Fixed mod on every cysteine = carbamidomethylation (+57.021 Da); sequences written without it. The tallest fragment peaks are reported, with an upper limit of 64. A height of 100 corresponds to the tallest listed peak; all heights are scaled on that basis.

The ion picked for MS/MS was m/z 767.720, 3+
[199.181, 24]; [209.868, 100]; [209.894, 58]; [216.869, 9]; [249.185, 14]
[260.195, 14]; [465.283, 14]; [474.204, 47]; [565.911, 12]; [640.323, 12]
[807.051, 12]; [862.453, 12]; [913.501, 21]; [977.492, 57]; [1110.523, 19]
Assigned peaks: no assignments
First choice: no peptide assigned

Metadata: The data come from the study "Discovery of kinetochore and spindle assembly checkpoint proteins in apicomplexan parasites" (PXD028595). The sample was obtained from Plasmodium berghei anka. Experimental condition: strain: ANKA; extract: immunoprecipitation (on-bead digest). The instrument in this experiment was Q Exactive HF.